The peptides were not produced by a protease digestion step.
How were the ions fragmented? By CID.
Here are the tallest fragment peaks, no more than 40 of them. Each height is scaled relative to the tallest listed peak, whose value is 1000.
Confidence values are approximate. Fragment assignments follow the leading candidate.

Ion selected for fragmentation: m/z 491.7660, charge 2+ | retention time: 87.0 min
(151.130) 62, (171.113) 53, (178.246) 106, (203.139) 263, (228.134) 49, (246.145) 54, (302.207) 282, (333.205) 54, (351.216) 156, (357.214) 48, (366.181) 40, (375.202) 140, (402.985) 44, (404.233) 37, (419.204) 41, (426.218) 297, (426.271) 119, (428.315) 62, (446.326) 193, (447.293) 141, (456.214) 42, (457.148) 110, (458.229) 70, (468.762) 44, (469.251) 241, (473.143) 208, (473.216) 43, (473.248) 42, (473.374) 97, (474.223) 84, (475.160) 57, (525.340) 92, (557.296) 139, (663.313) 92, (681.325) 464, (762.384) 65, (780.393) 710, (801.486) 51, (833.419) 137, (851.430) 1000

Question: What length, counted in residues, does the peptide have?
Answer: The peptide is 9 residues long.

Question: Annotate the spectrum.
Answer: 203.139 is y2, 302.207 is y3, 366.181 is b3, 681.325 is b6, 780.393 is b7, 851.430 is b8, 663.313 is b6-H2O, 762.384 is b7-H2O, 833.419 is b8-H2O, 171.113 is int VA, 357.214 is int SVVA

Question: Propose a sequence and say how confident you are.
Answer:
- FAFESVVAI (99%)

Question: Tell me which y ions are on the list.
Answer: y2 and y3.

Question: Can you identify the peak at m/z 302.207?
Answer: Identity of m/z 302.207: y3 - the last 3 residues (VAI), charge 1+.

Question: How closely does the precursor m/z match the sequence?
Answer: The calculated m/z equals 491.7658; accordingly, the error equals +0.3 ppm.

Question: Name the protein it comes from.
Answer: Dedicator of cytokinesis protein 8 (DOCK8, Q8NF50), residues 819 to 827.